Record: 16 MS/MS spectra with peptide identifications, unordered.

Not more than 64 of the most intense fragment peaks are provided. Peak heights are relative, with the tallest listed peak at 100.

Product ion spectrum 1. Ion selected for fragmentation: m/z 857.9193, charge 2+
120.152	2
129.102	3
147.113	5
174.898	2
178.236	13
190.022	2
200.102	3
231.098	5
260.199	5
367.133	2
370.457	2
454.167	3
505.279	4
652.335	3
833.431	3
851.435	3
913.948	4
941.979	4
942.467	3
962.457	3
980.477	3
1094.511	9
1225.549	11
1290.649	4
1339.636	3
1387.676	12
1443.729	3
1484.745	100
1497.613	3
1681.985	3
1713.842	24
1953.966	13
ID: TEPPTNLEQAENMIK [secure]
Peak annotations:
- 129.102: y1-H2O
- 147.113: y1
- 200.102: internal QA
- 231.098: b2
- 260.199: y2
- 505.279: y4
- 652.335: internal PPTNLE
- 833.431: y7
- 962.457: y8
- 1290.649: y11
- 1387.676: y12
- 1484.745: y13

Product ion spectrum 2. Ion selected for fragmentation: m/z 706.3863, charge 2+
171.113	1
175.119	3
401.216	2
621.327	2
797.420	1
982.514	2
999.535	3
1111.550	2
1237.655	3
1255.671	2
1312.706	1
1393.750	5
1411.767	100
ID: VAIENATGVRPER [probable]
Peak annotations:
- 171.113: b2
- 175.119: y1
- 401.216: y3
- 797.420: y7-NH3
- 982.514: y9-NH3
- 999.535: y9
- 1111.550: y10-NH3
- 1237.655: b12
- 1312.706: y12
- 1411.767: parent

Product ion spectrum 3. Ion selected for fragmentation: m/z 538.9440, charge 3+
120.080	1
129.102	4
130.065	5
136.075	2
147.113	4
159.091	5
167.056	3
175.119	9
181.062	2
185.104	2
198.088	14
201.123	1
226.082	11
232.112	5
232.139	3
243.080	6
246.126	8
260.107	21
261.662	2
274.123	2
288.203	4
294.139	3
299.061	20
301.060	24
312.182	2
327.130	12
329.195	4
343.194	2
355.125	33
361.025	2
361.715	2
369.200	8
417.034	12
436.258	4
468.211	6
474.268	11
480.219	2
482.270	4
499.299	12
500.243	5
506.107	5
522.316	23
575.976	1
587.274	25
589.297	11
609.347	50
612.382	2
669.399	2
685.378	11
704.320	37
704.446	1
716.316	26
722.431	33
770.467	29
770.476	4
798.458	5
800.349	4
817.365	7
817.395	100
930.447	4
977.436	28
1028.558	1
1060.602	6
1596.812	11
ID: RKVDWLTESMHGR [secure]
Peak annotations:
- 159.091: Imm-W
- 175.119: y1
- 185.104: y3++
- 232.139: y2
- 294.139: y5++
- 343.194: b5++
- 369.200: y3
- 482.270: b4-NH3
- 499.299: b4
- 500.243: y4
- 587.274: y5
- 685.378: b5
- 716.316: y6
- 770.467: a6
- 798.458: b6
- 817.365: y7
- 930.447: y8
- 1028.558: b8

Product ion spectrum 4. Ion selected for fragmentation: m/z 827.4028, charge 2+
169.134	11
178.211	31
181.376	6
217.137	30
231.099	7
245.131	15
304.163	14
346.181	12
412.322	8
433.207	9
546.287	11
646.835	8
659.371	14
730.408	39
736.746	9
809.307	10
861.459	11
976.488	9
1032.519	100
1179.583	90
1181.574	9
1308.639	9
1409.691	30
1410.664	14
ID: LMTEFGNMALIEER [secure]
Species: Trichoplusia ni
Peak annotations:
- 217.137: a2
- 231.099: internal TE
- 245.131: b2
- 304.163: y2
- 346.181: b3
- 433.207: y3
- 546.287: y4
- 659.371: y5
- 730.408: y6
- 861.459: y7
- 1032.519: y9
- 1179.583: y10
- 1308.639: y11
- 1409.691: y12

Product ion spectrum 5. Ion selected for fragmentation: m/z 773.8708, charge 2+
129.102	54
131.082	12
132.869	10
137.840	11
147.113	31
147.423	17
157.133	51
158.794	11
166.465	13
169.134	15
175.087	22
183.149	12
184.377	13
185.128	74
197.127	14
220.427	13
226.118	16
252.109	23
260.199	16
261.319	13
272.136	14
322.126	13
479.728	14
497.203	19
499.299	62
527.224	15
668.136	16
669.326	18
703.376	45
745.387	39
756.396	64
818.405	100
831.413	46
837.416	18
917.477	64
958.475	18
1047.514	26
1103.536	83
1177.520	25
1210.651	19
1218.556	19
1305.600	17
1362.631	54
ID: LAGSDGEVDWQELK [secure]
Species: Trichoplusia ni
Peak annotations:
- 129.102: y1-H2O
- 147.113: y1
- 157.133: a2
- 185.128: b2
- 260.199: y2
- 703.376: y5
- 818.405: y6
- 917.477: y7
- 1103.536: y9
- 1218.556: y10
- 1305.600: y11
- 1362.631: y12

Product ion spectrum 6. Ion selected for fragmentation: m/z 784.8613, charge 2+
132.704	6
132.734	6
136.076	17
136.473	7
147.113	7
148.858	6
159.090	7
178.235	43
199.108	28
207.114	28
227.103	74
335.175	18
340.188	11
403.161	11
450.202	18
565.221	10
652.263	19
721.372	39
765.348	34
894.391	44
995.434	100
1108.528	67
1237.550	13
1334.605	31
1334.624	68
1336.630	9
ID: YAPELTELSDDGMK [secure]
Species: Trichoplusia ni
Peak annotations:
- 136.076: Imm-Y
- 147.113: y1
- 199.108: internal PE-CO
- 207.114: a2
- 227.103: internal PE
- 335.175: y3
- 340.188: internal PEL
- 450.202: y4
- 565.221: y5
- 652.263: y6
- 765.348: y7
- 894.391: y8
- 995.434: y9
- 1108.528: y10
- 1237.550: y11
- 1334.605: y12

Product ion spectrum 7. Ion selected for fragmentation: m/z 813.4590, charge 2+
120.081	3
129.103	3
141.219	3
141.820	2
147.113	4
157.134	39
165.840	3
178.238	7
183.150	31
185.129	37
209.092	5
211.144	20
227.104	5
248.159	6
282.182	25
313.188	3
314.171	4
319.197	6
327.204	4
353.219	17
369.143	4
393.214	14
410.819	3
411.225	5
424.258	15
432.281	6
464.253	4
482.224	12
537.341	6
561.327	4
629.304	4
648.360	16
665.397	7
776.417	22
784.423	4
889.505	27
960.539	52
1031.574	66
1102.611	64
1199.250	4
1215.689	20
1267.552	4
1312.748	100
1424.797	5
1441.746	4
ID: ALEPLAAALQSELATK [secure]
Species: Trichoplusia ni
Peak annotations:
- 129.103: y1-H2O
- 147.113: y1
- 157.134: a2
- 183.150: internal PL-CO
- 185.129: b2
- 209.092: internal EP-H2O
- 211.144: internal PL
- 227.104: internal EP
- 248.159: y2
- 282.182: internal PLA
- 313.188: internal ALQ
- 314.171: b3
- 319.197: y3
- 327.204: internal LAAA
- 353.219: internal PLAA
- 393.214: b4-H2O
- 411.225: b4
- 424.258: internal PLAAA
- 432.281: y4
- 537.341: internal PLAAAL
- 561.327: y5
- 648.360: y6
- 776.417: y7
- 889.505: y8
- 960.539: y9
- 1031.574: y10
- 1102.611: y11
- 1215.689: y12
- 1312.748: y13

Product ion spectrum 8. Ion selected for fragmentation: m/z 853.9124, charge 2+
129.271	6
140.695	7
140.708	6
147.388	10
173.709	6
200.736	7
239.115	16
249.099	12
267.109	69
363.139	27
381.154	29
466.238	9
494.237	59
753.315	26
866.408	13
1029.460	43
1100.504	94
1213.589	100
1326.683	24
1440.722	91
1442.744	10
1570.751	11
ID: HENILAYIGSDMTSR [secure]
Peak annotations:
- 239.115: a2
- 249.099: b2-H2O
- 267.109: b2
- 363.139: b3-H2O
- 381.154: b3
- 494.237: b4
- 753.315: y7
- 866.408: y8
- 1029.460: y9
- 1100.504: y10
- 1213.589: b11
- 1326.683: y12
- 1440.722: y13

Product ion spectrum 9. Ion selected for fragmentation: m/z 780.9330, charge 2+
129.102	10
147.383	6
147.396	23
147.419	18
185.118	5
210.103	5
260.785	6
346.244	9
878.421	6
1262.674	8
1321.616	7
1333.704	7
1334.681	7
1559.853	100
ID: KVAASLINDSSEAKK [probable]
Species: Trichoplusia ni
Peak annotations:
- 129.102: y1-H2O
- 346.244: y3
- 878.421: y8
- 1262.674: y12
- 1333.704: y13

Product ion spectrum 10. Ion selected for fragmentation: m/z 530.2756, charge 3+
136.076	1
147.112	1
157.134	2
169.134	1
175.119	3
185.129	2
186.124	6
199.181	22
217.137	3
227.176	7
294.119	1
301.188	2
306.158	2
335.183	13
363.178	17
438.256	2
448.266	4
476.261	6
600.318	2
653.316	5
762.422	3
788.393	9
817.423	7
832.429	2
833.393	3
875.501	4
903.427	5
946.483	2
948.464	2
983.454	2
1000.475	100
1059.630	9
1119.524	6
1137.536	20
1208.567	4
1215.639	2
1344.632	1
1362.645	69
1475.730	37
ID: ILGPAHPDTSYYVR [secure]
Peak annotations:
- 136.076: Imm-Y
- 175.119: y1
- 199.181: a2
- 227.176: b2
- 306.158: internal PAH
- 363.178: internal GPAH
- 600.318: y4
- 653.316: y11++
- 788.393: y6
- 903.427: y7
- 983.454: y8-NH3
- 1000.475: y8
- 1119.524: y9-H2O
- 1137.536: y9
- 1208.567: y10
- 1344.632: y12-H2O
- 1362.645: y12
- 1475.730: y13

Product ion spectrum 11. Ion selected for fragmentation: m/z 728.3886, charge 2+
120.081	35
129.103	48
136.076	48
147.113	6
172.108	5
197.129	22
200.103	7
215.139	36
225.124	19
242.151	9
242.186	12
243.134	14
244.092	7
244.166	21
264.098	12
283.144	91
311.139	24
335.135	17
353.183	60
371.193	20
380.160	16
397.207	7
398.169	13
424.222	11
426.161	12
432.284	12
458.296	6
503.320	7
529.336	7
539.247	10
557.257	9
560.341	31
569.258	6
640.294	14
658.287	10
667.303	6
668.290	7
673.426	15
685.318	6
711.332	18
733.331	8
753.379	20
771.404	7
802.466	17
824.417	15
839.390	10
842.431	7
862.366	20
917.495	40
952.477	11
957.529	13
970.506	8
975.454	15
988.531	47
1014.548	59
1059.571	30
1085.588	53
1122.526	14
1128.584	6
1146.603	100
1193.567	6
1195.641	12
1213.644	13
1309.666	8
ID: ELQAGGELEATLKP [secure]
Species: Trichoplusia ni
Peak annotations:
- 215.139: a2
- 225.124: b2-H2O
- 243.134: b2
- 244.092: internal GGE
- 244.166: y2
- 353.183: b3-H2O
- 371.193: b3
- 424.222: b4-H2O
- 458.296: y4
- 529.336: y5
- 539.247: b6-NH3
- 667.303: b7-H2O
- 668.290: b7-NH3
- 685.318: b7
- 957.529: y9
- 1014.548: y10
- 1085.588: y11
- 1195.641: y12-H2O
- 1213.644: y12

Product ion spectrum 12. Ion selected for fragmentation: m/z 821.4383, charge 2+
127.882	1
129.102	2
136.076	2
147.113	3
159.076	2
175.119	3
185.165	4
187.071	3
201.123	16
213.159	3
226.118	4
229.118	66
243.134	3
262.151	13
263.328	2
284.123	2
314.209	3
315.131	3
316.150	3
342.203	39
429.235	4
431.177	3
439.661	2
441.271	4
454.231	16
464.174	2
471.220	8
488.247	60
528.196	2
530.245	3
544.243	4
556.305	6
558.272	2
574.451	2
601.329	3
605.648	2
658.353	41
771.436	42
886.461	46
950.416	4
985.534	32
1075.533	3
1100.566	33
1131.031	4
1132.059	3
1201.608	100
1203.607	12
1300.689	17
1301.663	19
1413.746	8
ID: VELVTDVDIGIPESR [secure]
Species: Trichoplusia ni
Peak annotations:
- 175.119: y1
- 185.165: internal LV-CO
- 201.123: a2
- 213.159: internal LV
- 229.118: b2
- 243.134: internal EL
- 262.151: y2
- 314.209: a3
- 316.150: internal VTD
- 342.203: b3
- 429.235: internal LVTD
- 431.177: internal TDVD
- 441.271: b4
- 471.220: y4-NH3
- 488.247: y4
- 601.329: y5
- 658.353: y6
- 771.436: y7
- 886.461: y8
- 985.534: y9
- 1100.566: y10
- 1201.608: y11

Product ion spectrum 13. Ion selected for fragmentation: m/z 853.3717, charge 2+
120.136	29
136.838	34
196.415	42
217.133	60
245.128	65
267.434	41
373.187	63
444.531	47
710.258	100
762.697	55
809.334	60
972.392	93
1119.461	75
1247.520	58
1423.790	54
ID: VDPFQFYVGC[+57.0215]C[+57.0215]EGK [probable]
Species: Trichoplusia ni
Peak annotations:
- 217.133: internal PF-CO
- 245.128: internal PF
- 373.187: internal PFQ
- 710.258: y6
- 809.334: y7
- 972.392: y8
- 1119.461: y9
- 1247.520: y10

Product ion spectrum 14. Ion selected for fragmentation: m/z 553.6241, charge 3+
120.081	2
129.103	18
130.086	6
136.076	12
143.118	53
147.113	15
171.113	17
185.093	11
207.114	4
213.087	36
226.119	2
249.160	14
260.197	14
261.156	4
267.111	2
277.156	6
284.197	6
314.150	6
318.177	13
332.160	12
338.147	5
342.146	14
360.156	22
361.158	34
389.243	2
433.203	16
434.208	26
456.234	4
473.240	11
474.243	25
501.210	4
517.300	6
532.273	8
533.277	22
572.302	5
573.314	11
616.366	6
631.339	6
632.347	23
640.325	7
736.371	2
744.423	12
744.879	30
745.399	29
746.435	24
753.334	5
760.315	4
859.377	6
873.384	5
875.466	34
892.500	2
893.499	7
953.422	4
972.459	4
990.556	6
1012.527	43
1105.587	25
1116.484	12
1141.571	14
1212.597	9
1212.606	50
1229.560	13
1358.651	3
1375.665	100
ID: GLLYAEHMQVQELK [secure]
Species: Trichoplusia ni
Peak annotations:
- 129.103: y1-H2O
- 130.086: y1-NH3
- 136.076: Imm-Y
- 143.118: a2
- 147.113: y1
- 171.113: b2
- 249.160: internal LY-CO
- 260.197: y2
- 267.111: internal EH
- 277.156: internal LY
- 284.197: b3
- 338.147: internal AEH
- 389.243: y3
- 501.210: internal YAEH
- 517.300: y4
- 616.366: y5
- 736.371: y12-NH3++
- 744.423: y6
- 744.879: y12++
- 875.466: y7
- 1012.527: y8
- 1141.571: y9
- 1212.606: y10
- 1358.651: y11-NH3
- 1375.665: y11

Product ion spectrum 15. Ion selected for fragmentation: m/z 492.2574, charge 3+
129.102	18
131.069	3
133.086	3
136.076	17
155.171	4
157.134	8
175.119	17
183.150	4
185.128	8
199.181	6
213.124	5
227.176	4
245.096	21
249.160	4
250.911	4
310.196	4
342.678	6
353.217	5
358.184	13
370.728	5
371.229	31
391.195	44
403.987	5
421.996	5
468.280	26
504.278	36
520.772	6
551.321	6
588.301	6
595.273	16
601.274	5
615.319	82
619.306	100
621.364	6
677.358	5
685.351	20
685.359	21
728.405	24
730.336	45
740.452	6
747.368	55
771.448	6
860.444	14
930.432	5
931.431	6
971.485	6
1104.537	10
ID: KIEPM[+15.9949]IQDISER [secure]
Peak annotations:
- 175.119: y1
- 245.096: internal PM[+15.9949]
- 353.217: b3-H2O
- 371.229: b3
- 391.195: y3
- 468.280: b4
- 504.278: y4
- 551.321: b5-CH4SO
- 615.319: b5
- 619.306: y5
- 728.405: b6
- 730.336: y6-NH3
- 747.368: y6
- 860.444: y7
- 971.485: b8
- 1104.537: y9

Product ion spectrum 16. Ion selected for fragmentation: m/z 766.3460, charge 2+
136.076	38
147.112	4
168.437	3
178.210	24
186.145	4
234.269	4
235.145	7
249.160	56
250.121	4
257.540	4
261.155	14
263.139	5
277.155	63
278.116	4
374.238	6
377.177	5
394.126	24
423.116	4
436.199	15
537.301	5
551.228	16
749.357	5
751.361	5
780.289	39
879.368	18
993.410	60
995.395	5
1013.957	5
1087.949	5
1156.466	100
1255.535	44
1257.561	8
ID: LYVYNVNDDTC[+57.0215]R [secure]
Peak annotations:
- 136.076: Imm-Y
- 235.145: internal YV-CO
- 249.160: a2
- 250.121: internal YN-CO
- 263.139: internal YV
- 277.155: b2
- 278.116: internal YN
- 436.199: y3
- 551.228: y4
- 780.289: y6
- 879.368: y7
- 993.410: y8
- 1156.466: y9
- 1255.535: y10

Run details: Species in the dataset: Spodoptera frugiperda and Trichoplusia ni. Proteins were digested with trypsin. Note that fragments of known charge are reported as if singly charged.